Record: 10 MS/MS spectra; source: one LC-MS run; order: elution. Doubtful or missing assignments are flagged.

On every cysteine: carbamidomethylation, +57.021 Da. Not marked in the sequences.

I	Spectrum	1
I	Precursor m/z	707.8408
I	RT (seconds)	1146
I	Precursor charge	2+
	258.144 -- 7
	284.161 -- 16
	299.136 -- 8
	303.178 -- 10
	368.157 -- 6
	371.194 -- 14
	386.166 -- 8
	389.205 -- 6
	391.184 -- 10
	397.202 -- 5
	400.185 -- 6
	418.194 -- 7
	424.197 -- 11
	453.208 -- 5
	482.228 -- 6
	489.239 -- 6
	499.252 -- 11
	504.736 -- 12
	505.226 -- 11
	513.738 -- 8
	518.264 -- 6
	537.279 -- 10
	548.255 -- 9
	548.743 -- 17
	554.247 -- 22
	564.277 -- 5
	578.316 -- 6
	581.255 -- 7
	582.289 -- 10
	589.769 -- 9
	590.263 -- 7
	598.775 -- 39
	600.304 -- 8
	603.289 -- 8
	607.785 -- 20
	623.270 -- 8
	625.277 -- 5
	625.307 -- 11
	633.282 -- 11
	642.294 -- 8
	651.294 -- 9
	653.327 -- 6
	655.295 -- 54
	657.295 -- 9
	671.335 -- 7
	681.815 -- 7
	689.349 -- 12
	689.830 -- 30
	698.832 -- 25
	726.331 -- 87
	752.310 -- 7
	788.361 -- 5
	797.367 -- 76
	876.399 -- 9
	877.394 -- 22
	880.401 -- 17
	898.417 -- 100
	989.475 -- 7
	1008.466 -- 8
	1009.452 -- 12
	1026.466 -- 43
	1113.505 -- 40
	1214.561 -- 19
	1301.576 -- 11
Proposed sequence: no peptide assigned

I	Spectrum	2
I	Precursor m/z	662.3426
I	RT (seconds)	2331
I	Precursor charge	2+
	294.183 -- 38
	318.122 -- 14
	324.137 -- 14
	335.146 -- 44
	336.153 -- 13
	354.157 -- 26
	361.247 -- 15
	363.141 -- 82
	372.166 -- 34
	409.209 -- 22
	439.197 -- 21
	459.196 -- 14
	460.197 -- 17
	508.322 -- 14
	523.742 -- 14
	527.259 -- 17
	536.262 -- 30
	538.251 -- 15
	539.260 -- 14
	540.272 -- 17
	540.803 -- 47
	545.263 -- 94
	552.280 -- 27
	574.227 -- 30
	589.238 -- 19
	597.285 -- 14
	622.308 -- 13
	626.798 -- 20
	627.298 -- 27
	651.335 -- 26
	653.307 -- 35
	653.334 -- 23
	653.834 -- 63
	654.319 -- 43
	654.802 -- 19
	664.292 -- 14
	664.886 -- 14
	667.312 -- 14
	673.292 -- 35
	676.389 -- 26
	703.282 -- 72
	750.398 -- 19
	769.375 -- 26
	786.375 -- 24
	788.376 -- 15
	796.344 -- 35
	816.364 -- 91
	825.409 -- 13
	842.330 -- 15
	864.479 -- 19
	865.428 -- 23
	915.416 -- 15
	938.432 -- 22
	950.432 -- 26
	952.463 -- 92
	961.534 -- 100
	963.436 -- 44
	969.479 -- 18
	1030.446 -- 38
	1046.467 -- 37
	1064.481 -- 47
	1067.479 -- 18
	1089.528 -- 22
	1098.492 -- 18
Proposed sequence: [-18.0106]-ENHPENLFTIK (0.45)
Peaks accounted for:
a3	335.146
y3	361.247
b3	363.141
b4	460.197
y4	508.322
b9-18^2	523.742
y9-18^2	540.803
b5	589.238
parent-18^2	653.334
parent-17^2	653.834
b6	703.282
a7	788.376
b7	816.364
y7	864.479
y8	961.534
b8	963.436
b9-18	1046.467
b9	1064.481

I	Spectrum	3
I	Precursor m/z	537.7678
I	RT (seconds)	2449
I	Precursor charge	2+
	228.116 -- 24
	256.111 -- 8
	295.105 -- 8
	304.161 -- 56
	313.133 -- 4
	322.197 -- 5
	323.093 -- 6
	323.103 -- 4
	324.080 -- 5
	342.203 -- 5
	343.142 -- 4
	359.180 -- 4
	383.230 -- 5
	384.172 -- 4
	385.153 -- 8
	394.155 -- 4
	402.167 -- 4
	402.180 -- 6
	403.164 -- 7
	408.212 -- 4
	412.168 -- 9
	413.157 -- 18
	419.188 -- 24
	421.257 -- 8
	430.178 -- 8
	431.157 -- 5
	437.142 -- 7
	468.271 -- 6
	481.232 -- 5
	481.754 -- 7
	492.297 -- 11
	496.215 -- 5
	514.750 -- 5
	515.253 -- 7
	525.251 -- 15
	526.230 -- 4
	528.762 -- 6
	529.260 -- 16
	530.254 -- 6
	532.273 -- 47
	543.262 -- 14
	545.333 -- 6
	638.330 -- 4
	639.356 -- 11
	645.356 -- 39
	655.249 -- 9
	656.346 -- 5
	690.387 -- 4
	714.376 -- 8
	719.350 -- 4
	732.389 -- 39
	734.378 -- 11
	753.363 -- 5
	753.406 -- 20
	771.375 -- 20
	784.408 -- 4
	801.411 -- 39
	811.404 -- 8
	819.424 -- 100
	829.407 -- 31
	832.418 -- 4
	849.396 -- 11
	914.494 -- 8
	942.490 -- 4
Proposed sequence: CLS[-18.0106]SLIDER (0.45)
Peaks accounted for:
b2-18	256.111
y2	304.161
int(LID)	342.203
b3	343.142
int(LS[-18.0106]SL)	383.230
y3-17	402.167
a4	402.180
b4-18	412.168
y3	419.188
b4	430.178
y4-17	515.253
b5-18	525.251
parent-18^2	528.762
parent-17^2	529.260
y4	532.273
b5	543.262
b6-18	638.330
y5	645.356
b6	656.346
y6-18	714.376
y6	732.389
b7-18	753.363
b7	771.375
y7	801.411
y8	914.494

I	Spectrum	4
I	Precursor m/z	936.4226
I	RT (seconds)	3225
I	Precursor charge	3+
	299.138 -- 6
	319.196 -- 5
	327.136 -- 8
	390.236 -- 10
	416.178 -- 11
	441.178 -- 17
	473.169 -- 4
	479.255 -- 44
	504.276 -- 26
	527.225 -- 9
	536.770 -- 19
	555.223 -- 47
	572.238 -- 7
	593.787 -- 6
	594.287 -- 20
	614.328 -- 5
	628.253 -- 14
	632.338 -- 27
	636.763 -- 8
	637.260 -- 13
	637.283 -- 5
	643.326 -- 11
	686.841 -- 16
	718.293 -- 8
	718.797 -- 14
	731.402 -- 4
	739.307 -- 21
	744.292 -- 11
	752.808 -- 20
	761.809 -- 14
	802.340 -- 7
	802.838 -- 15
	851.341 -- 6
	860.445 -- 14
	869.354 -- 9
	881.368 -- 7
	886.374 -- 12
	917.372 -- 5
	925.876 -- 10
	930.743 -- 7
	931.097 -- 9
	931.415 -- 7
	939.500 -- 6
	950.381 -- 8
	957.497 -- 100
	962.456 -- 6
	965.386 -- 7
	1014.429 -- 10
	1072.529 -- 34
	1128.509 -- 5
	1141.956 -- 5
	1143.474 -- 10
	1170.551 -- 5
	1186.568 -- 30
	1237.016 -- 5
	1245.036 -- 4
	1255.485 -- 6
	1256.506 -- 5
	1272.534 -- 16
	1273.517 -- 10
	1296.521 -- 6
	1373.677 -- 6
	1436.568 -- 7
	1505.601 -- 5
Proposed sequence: YYNNQGFQEEYPVNDPEVNNAATK selected as M+3 (0.60); YYNNQGFQEEYPVN[+0.9840]DPEVNNAATK selected as M+2 (0.15); YYNNQGFQEEYPVNDPEVN[+0.9840]NAATK selected as M+2 (0.15)
The 1 Da shift has two readings: isotope or deamidation.
Peaks accounted for (first sequence):
a2	299.138
y3	319.196
b2	327.136
y4	390.236
b3	441.178
y5	504.276
a4	527.225
b4	555.223
b7-18	869.354
b10-18	1255.485
b10-17	1256.506
b10	1273.517
b11	1436.568

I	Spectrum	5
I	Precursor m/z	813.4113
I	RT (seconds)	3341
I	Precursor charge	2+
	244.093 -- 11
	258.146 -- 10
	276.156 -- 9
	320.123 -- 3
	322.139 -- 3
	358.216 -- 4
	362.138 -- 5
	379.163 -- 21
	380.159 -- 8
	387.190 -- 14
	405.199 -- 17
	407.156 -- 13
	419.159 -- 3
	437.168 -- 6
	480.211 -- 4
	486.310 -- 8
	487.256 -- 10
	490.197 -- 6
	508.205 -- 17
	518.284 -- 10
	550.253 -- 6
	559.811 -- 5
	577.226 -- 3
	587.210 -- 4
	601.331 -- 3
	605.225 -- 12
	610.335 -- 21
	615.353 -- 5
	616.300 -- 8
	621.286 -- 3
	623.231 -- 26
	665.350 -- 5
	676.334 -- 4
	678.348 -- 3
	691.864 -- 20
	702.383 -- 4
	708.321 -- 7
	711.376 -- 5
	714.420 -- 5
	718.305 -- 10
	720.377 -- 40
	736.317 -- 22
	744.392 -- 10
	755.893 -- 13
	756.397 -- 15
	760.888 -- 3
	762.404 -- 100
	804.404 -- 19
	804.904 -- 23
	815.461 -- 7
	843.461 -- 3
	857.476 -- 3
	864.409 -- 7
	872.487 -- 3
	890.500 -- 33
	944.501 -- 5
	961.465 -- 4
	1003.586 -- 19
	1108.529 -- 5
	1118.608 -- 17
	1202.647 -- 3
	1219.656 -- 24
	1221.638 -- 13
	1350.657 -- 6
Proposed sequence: no peptide assigned

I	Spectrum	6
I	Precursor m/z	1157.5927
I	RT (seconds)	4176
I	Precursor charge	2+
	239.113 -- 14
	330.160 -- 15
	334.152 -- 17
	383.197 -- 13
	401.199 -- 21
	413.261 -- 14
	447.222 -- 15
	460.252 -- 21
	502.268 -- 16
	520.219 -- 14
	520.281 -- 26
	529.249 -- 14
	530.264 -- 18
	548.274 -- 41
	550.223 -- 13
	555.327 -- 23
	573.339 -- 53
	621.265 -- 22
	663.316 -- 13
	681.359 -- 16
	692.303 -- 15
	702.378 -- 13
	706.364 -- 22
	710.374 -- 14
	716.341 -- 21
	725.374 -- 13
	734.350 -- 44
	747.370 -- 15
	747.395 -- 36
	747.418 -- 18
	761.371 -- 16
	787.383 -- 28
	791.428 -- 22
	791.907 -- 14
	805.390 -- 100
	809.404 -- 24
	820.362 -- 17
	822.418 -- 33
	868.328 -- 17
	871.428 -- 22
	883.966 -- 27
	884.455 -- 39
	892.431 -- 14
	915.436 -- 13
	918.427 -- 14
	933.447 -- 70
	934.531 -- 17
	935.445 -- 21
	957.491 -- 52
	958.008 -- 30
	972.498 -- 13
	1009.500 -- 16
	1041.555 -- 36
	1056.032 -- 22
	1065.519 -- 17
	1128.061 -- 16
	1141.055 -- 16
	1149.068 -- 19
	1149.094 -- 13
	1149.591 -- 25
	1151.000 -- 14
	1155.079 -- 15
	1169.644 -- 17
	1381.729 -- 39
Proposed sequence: ALTDFWAQPDKPEIEIQQGK (0.99)
Mass error: +2.9 ppm
Backbone bonds with an ion: 12 of 19
Peaks accounted for:
b4-18	383.197
b4	401.199
y4	460.252
int(DFWA)	520.219
a5	520.281
b5-18	530.264
b5	548.274
y5	573.339
y6	702.378
int(PEIEIQ)	710.374
b6-18	716.341
b6	734.350
b7-18	787.383
b7	805.390
b15^2	871.428
y15^2	883.966
b8-18	915.436
b8	933.447
y16^2	957.491
y9	1041.555
b18^2	1056.032
y18^2	1065.519
parent-17^2	1149.068
y10	1169.644
y12	1381.729

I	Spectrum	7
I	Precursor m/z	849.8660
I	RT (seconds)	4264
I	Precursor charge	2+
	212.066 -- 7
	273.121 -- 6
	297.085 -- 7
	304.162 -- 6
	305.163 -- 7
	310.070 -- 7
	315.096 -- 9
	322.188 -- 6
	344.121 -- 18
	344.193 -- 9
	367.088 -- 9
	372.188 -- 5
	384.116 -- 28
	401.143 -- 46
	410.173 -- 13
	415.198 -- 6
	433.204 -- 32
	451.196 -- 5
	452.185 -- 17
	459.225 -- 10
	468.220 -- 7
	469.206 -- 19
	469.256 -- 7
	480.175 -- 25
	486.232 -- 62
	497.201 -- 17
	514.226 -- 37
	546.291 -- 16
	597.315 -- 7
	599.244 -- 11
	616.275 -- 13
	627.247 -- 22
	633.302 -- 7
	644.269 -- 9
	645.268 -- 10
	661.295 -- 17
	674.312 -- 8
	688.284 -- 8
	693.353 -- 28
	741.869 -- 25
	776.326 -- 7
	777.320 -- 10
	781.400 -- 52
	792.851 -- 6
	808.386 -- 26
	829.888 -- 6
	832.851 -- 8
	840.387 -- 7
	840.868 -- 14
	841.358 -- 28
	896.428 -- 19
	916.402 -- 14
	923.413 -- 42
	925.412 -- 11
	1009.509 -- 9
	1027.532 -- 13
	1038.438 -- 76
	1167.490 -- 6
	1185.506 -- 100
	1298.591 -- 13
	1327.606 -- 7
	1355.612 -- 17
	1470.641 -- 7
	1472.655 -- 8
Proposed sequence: no reliable match

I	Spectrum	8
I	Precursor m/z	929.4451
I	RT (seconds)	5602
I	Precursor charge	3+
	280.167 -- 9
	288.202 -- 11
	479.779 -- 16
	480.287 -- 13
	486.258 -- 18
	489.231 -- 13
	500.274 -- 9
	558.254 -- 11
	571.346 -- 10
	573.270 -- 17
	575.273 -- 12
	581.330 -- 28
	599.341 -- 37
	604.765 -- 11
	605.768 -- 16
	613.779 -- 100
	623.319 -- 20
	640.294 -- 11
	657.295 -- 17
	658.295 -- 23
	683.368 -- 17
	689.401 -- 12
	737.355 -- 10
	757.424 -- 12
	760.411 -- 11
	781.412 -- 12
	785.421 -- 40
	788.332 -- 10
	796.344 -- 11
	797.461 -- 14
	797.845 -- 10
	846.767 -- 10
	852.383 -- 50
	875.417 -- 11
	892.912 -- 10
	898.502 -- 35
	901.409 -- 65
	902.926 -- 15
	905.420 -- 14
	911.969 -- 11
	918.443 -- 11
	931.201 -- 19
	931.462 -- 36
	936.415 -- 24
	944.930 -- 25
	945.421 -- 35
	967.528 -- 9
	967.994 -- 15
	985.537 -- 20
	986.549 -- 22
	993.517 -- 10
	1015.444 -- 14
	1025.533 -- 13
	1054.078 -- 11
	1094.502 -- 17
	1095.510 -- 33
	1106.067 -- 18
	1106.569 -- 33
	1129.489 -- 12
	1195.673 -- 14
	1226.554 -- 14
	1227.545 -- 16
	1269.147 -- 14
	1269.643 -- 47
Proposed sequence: no reliable match

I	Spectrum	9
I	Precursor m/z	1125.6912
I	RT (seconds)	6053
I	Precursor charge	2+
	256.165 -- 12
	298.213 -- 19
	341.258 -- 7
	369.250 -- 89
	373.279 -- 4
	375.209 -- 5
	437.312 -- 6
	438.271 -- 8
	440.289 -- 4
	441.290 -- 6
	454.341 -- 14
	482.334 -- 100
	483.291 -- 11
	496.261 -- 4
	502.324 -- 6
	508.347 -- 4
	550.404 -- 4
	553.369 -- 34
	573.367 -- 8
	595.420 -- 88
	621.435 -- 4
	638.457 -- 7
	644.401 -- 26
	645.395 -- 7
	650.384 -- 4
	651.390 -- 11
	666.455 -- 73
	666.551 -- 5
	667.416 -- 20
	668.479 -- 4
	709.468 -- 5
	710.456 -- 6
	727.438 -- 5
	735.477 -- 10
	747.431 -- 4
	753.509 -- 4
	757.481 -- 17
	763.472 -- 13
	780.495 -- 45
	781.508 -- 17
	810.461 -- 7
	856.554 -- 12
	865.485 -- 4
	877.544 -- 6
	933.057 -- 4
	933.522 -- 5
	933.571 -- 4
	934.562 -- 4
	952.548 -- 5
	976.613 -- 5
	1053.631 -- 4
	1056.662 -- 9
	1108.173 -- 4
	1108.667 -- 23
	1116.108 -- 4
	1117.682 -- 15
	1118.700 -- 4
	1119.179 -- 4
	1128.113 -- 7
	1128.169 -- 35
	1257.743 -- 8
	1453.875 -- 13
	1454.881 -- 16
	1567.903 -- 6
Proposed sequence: AIIAIIANPVNSTVVIASEILK selected as M+1 (0.65)
Peaks accounted for:
b3	298.213
a4	341.258
b4	369.250
y3	373.279
a5	454.341
b5	482.334
y4	502.324
b6	595.420
a7	638.457
b7	666.455
b8-17	763.472
b8	780.495
b9	877.544
b10	976.613

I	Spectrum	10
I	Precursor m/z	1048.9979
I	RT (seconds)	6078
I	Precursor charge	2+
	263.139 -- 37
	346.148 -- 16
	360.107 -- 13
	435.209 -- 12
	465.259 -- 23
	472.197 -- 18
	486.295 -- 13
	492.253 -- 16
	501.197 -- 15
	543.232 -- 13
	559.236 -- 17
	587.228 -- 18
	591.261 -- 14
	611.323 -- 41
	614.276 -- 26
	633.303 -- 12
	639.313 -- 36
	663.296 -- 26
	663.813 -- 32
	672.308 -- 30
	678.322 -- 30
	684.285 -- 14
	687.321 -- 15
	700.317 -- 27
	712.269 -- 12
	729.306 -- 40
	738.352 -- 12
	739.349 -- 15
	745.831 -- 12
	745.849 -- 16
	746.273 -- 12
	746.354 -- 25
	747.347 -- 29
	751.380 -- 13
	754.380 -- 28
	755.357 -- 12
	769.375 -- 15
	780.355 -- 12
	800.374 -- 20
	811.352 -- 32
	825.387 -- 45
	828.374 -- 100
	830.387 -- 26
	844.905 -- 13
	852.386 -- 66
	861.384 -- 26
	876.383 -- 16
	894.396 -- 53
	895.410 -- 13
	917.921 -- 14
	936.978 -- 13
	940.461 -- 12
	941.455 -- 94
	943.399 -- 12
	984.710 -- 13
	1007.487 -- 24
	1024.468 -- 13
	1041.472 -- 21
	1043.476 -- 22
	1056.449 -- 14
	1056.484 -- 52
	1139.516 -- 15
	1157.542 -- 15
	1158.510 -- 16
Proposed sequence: LQQDEDVLDTWFSSGLFP (0.90)
Mass error: +3.5 ppm
Backbone bonds with an ion: 8 of 17
Peaks accounted for:
y2	263.139
int(DED)	360.107
int(QQDE)	501.197
b5	614.276
b6-17	712.269
b6	729.306
y7	754.380
a7	800.374
b7-17	811.352
b7	828.374
y8	940.461
b8	941.455
b9	1056.484
b10-18	1139.516
b10	1157.542

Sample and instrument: Organism(s): Adineta vaga. Conditions of this sample: material: whole animal soluble protein extract. Proteolytic enzyme: trypsin. Data were collected on timsTOF Pro.